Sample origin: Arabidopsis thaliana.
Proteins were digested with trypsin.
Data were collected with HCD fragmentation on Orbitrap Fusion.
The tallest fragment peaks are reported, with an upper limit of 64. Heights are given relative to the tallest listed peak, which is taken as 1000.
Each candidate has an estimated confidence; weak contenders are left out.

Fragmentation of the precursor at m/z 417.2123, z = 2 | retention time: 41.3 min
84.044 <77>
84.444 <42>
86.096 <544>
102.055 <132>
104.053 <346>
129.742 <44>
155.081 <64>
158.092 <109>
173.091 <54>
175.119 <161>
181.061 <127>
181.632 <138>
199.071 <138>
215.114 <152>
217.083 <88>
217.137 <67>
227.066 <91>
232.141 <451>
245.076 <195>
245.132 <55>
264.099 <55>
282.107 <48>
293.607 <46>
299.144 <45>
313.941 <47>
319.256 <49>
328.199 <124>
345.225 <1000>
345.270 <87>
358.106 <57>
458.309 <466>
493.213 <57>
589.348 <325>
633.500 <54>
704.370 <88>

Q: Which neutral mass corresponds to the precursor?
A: The expression (m/z − 1.00728) × 2 evaluates to 832.410 Da.

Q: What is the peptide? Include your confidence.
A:
1) EDMILGR - 0.99

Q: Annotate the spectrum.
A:
345.23 → y_3
86.10 → L/I immonium
458.31 → y_4
232.14 → y_2
104.05 → M immonium
589.35 → y_5
245.08 → b_2
175.12 → y_1
215.11 → y_2-NH3
102.06 → a_1
328.20 → y_3-NH3
158.09 → y_1-NH3
227.07 → b_2-H2O
704.37 → y_6
217.08 → a_2
84.04 → E-H2O immonium
217.14 → int(MI-CO)
358.11 → b_3-H2O
245.13 → int(MI)

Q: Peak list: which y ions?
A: y1, y2, y3, y4, y5 and y6.

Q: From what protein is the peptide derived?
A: Pyruvate dehydrogenase E1 component subunit alpha-3, chloroplastic (PDH-E1 ALPHA, O24457), residues 89 to 95 (not unique: other genes encoding it, 2).

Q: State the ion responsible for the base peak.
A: The peak at m/z 345.225 is y_3: the last 3 residues (LGR), charge 1+.

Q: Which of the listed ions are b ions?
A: b2.